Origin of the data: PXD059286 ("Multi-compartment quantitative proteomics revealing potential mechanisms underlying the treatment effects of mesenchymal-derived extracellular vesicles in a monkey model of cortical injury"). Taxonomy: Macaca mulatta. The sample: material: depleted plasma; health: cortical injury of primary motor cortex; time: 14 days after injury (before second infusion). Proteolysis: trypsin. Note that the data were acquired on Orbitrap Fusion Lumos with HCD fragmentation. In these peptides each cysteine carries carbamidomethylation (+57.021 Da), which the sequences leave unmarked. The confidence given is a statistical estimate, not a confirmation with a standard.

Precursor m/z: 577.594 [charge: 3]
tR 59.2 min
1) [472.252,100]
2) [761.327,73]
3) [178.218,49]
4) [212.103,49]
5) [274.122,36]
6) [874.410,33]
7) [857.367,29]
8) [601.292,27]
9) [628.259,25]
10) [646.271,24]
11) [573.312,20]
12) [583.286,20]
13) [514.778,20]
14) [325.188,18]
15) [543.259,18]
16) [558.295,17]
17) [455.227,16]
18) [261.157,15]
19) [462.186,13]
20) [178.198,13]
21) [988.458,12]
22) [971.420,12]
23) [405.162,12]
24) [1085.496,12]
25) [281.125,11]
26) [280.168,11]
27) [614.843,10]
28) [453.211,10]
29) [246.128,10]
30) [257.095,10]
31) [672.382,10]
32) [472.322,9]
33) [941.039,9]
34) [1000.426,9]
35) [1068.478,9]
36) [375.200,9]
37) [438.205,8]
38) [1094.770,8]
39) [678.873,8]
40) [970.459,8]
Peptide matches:
1. LCMGPSPNLCEPNNK 99%
Calculated monoisotopic mass: 1729.7586 Da
Share of listed intensity explained: 71%
Bonds covered: 11 of 14
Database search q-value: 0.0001
Neutral mass: 1729.760 Da
Peak identities: 472.252 [y4+]; 761.327 [y6+]; 212.103 [int. PN]; 274.122 [b2+]; 874.410 [y7+]; 857.367 [b8+]; 601.292 [y5+]; 628.259 [b6-H2O+]; 646.271 [b6+]; 583.286 [y5-H2O+]; 325.188 [int. PNL]; 543.259 [y9++]; 455.227 [y4-NH3+]; 261.157 [y2+]; 462.186 [b4+]; 988.458 [y8+]; 971.420 [y8-NH3+]; 405.162 [b3+]; 1085.496 [y9+]; 246.128 [a2+]; 1068.478 [y9-NH3+]; 375.200 [y3+]; 970.459 [b9+]